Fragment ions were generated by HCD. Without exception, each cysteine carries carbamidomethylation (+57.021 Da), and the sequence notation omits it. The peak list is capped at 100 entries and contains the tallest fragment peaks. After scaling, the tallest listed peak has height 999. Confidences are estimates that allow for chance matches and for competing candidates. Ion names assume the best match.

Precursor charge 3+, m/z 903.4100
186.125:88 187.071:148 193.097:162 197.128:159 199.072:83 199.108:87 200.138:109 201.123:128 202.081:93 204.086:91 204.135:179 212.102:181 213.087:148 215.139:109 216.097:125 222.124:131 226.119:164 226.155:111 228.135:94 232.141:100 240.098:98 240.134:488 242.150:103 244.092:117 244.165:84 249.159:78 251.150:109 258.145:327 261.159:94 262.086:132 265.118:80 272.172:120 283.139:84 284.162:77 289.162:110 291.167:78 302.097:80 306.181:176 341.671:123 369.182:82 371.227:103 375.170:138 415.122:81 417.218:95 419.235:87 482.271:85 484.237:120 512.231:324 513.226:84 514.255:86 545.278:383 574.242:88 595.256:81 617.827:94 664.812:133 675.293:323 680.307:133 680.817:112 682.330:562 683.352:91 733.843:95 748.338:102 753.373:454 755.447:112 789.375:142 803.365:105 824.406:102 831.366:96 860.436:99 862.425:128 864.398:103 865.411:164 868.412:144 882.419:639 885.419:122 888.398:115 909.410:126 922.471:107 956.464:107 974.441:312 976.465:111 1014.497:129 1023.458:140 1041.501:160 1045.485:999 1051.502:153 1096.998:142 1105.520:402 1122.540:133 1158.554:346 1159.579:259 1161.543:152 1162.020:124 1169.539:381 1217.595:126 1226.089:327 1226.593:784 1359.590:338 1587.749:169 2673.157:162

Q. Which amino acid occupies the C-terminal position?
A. Glycine, i.e. G.

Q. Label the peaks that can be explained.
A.
y2: 232.141
y3: 289.162
y4: 417.218
y5: 545.278
y6: 682.330
y6++: 341.671
y7: 753.373
y8: 882.419
y9: 1045.485
y10: 1158.554
b2: 262.086
b3: 375.170
b4: 512.231
b5: 675.293
b8: 974.441
y8-H2O: 864.398
a4: 484.237
internal-GED: 302.097
internal-CLHY: 574.242

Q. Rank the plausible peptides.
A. TCLHYLGEFGEDQIYEAHQQGRG
Estimated probability: 0.99

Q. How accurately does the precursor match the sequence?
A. Theoretical m/z 903.4101; mass error -0.1 ppm.

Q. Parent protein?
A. Marginal zone B- and B1-cell-specific protein (MZB1, Q8WU39), residues 142 to 164.

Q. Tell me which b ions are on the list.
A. b2, b3, b4, b5 and b8.